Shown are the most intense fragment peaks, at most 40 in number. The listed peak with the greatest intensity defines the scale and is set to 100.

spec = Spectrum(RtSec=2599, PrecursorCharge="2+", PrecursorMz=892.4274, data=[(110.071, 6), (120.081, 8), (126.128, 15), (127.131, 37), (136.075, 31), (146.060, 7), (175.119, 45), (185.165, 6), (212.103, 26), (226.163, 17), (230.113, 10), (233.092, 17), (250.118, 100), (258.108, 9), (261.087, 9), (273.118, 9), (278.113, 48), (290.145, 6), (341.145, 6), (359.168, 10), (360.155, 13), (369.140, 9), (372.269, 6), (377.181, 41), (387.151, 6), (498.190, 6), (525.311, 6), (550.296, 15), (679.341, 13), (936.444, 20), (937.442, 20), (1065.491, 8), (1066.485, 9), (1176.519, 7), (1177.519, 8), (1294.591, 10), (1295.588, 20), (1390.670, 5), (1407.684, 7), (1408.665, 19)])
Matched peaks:
| m/z | ion |
|---|---|
| 175.119 | y1+ |
| 290.145 | y2+ |
| 550.296 | y4+ |
| 679.341 | y5+ |
| 936.444 | y8+ |
| 1065.491 | y9+ |
| 1294.591 | y11+ |
| 1407.684 | y12+ |
| 278.113 | b2+ |
| 377.181 | b3+ |
| 273.118 | y2-NH3+ |
| 1176.519 | y10-NH3+ |
| 261.087 | b2-NH3+ |
| 359.168 | b3-H2O+ |
| 360.155 | b3-NH3+ |
| 250.118 | a2+ |
| 212.103 | internal-TQ-H2O |
| 230.113 | internal-TQ |
| 258.108 | internal-QE |
| 387.151 | internal-EGAE |
| 120.081 | imm(F) |
| 136.075 | imm(Y) |
| 937.442 | y8+ isotope |
| 1066.485 | y9+ isotope |
| 1177.519 | y10-NH3+ isotope |
Peptide call: NYVLTQEGAEEFLDR
Reliability: 99%
PTMs: none
Precursor error: -1.2 ppm
Matched intensity: 73%
Bond coverage: 9 of 14
Protein match: RNase adapter RapZ (rapZ, A0AA45R7V1)
Protein positions: 209-223
Taxon: Actinosynnema pretiosum
Measured neutral mass: 1782.840 Da

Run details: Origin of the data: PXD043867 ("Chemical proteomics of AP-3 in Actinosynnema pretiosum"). The sample was sourced from Actinosynnema pretiosum. The sample: strain: ATCC 31280; material: mycelium cell lysate; genotype: wild type; extract: photoaffinity probe pull-down, streptavidin enrichment; tmt mix: dead-YNE control probe (126) and QG-YNE AP-3 probe (127). Digested with trypsin. The instrument in this experiment was Orbitrap Fusion Lumos; ions were fragmented by HCD.